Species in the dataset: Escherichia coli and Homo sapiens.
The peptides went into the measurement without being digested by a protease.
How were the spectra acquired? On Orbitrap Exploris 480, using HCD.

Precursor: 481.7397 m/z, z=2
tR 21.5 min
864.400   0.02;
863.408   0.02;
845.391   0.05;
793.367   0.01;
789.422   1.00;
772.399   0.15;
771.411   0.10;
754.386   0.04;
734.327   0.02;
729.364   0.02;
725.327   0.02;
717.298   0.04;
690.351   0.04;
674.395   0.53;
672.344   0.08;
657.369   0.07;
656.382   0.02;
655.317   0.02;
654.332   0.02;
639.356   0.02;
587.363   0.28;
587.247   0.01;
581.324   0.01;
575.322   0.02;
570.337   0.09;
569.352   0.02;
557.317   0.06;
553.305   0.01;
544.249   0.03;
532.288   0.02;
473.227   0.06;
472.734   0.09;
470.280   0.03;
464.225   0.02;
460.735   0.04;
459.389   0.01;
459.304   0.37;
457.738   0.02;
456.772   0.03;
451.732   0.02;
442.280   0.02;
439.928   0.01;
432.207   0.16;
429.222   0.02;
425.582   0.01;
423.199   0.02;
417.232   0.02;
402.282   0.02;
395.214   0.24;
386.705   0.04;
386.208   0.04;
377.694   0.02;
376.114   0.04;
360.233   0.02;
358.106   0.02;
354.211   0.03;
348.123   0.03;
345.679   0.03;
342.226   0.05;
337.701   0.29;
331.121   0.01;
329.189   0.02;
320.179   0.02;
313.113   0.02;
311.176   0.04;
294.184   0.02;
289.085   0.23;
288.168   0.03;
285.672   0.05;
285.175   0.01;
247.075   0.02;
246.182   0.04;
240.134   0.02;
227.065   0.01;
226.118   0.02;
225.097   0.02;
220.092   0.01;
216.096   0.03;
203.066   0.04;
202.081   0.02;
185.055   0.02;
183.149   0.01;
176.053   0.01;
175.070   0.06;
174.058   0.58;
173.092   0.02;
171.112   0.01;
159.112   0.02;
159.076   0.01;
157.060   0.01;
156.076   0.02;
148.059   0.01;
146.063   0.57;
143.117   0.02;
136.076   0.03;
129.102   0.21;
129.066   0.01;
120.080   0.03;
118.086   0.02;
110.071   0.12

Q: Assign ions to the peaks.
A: 118.086: y1 | 246.182: y2 | 402.282: y3 | 459.304: y4 | 587.363: y5 | 294.184: y5 2+ | 674.395: y6 | 337.701: y6 2+ | 789.422: y7 | 395.214: y7 2+ | 174.058: b1 | 289.085: b2 | 376.114: b3 | 717.298: b6 | 845.391: b7 | 423.199: b7 2+ | 442.280: y4-NH3 | 570.337: y5-NH3 | 285.672: y5-NH3 2+ | 656.382: y6-H2O | 657.369: y6-NH3 | 329.189: y6-NH3 2+ | 771.411: y7-H2O | 772.399: y7-NH3 | 386.208: y7-H2O 2+ | 386.705: y7-NH3 2+ | 358.106: b3-H2O | 146.063: a1 | 348.123: a3 | 472.734: p-H2O 2+ | 473.227: p-NH3 2+ | 175.070: int. DS-CO | 185.055: int. DS-H2O | 203.066: int. DS | 216.096: int. SQ | 342.226: int. GRK | 429.222: int. SQGR | 470.280: int. QGRK

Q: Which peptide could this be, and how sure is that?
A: (+42.01)-MDSQGRKV, 0.99

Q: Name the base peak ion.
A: The peak at m/z 789.422 belongs to y7, i.e. the last 7 residues (DSQGRKV), charge 1+.

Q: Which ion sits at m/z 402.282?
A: Ion: y3. m/z: 402.282. Corresponds to the last 3 residues (RKV), charge 1+.

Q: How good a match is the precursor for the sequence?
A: The m/z calculates to 481.7398, so the error is -0.3 ppm.